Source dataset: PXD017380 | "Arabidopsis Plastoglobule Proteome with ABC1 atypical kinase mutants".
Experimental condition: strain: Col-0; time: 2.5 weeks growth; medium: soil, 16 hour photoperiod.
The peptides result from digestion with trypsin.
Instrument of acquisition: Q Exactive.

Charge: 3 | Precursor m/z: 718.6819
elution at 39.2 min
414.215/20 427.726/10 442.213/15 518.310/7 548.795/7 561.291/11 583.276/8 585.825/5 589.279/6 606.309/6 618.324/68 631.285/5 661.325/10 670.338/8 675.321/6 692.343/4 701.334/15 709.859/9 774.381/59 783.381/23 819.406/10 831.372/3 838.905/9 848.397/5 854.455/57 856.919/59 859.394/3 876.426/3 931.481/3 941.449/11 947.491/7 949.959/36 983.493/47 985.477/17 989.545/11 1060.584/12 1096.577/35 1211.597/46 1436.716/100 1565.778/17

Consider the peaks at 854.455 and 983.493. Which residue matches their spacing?
It works out to 129.038, which fits glutamate (E) (residue mass 129.043).

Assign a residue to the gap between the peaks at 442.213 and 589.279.
The match is phenylalanine (F): gap 147.066, residue mass 147.068.

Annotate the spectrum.
561.291 (y_5) | 618.324 (y_6) | 854.455 (y_8) | 427.726 (y_8++) | 983.493 (y_9) | 1096.577 (y_10) | 548.795 (y_10++) | 1211.597 (y_11) | 606.309 (y_11++) | 670.338 (y_12++) | 1436.716 (y_13) | 1565.778 (y_14) | 783.381 (y_14++) | 856.919 (y_15++) | 949.959 (y_16++) | 985.477 (y_17++) | 442.213 (b_4) | 589.279 (b_5) | 661.325 (y_12-H2O++) | 709.859 (y_13-H2O++) | 774.381 (y_14-H2O++) | 848.397 (y_15-NH3++) | 941.449 (y_16-NH3++) | 414.215 (a_4) | 583.276 (int. PQDLE)

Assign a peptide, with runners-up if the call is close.
SPAWFEPQDLEHVGGSIER (99%)

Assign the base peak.
For m/z 1436.716, the assignment is y_13: the last 13 residues (PQDLEHVGGSIER), charge 1+.

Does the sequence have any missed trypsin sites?
Missed cleavages: none.